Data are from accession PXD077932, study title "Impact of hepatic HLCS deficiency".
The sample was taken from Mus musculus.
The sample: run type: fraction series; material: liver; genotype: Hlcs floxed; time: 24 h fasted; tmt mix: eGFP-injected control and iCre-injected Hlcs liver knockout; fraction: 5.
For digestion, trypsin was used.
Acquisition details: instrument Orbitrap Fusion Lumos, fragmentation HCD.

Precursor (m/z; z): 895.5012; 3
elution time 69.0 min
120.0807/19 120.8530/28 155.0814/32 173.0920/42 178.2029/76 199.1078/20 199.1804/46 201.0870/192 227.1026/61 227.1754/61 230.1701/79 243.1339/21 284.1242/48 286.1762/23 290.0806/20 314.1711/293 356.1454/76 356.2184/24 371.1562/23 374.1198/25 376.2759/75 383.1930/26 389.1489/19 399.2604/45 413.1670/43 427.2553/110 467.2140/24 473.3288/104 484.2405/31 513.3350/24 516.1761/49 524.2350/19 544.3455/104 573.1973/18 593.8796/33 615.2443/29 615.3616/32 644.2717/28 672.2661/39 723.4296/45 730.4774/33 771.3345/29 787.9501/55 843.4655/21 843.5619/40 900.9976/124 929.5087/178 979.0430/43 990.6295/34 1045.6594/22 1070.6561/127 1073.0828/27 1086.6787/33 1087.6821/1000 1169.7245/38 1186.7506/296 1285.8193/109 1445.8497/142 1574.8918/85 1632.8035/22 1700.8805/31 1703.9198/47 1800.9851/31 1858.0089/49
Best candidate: AELLISTVGPEEC[+57.0215]VVPFLTRPK[+229.1629]
Confidence: firm
Modifications: carbamidomethylation on C13 and a TMT 6/10/11-plex tag on K22
Formula: C119[13C]4H203N28[15N]O35S
Error: -0.1 ppm
Matched intensity: 89%
Cleavages seen: 17 of 21
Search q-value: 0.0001
Order not fixed by the main ion series: A1-E2, S6-T7, P10-E11, T19-R20
Ion assignments: 120.0807: imm F; 155.0814: internal GP; 173.0920: a2; 199.1078: internal PE-CO; 199.1804: internal LL-CO; 201.0870: b2; 227.1026: internal PE; 227.1754: internal LL; 230.1701: tag ion; 243.1339: internal EL; 284.1242: internal GPE; 286.1762: a3; 290.0806: internal EC[+57.0215]; 314.1711: b3; 356.1454: internal PEE; 356.2184: internal ELL; 376.2759: y1; 383.1930: internal VGPE; 389.1489: internal EC[+57.0215]V; 399.2604: a4; 413.1670: internal GPEE; 427.2553: b4; 473.3288: y2; 516.1761: internal PEEC[+57.0215]; 544.3455: y7^2; 593.8796: y8^2; 615.2443: internal PEEC[+57.0215]V; 615.3616: internal PFLTR; 723.4296: y10^2; 730.4774: y4; 787.9501: y11^2; 843.4655: y12-H2O^2; 843.5619: y5; 900.9976: y13^2; 929.5087: y14^2; 979.0430: y15^2; 990.6295: y6; 1070.6561: y7-NH3; 1073.0828: y17^2; 1087.6821: y7; 1169.7245: y8-NH3; 1186.7506: y8; 1285.8193: y9; 1445.8497: y10; 1574.8918: y11; 1800.9851: y13; 1858.0089: y14